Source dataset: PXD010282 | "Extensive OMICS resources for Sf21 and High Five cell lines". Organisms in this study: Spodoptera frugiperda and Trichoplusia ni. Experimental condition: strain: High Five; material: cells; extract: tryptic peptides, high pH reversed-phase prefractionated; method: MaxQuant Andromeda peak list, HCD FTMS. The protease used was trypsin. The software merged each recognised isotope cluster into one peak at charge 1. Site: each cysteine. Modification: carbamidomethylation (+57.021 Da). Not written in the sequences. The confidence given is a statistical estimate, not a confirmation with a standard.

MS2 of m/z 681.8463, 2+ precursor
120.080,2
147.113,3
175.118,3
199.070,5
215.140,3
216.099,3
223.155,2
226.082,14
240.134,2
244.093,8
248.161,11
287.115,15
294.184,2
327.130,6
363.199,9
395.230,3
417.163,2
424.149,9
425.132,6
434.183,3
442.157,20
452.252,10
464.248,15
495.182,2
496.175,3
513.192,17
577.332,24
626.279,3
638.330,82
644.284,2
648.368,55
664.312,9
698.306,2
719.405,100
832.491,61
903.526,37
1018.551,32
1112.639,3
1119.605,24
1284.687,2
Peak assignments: {"175.118": "y1 +R", "363.199": "y3 +ST", "464.248": "y4 +T", "577.332": "y5 +L", "648.368": "y6 +A", "719.405": "y7 +A", "832.491": "y8 +L", "903.526": "y9 +A", "1018.551": "y10 +D", "1119.605": "y11 +T", "244.093": "b2 +EN", "644.284": "b6", "226.082": "b2-18", "327.130": "b3-18", "442.157": "b4-18", "513.192": "b5-18", "626.279": "b6-18", "698.306": "b7-17", "216.099": "a2", "215.140": "int. LT"}
Call: ENTDALAALTSTR
Posterior probability: 99%
Modifications: none
Molecular formula: C55H95N17O23
Calculated mass: 1361.6787 Da
Precursor mass error: -0.5 ppm
Bond coverage: 10 of 12
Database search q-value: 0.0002
Protein match: PHD finger protein 14 isoform X1 (LOC113500783, A0A7E5WAL0)
Protein positions: 462-474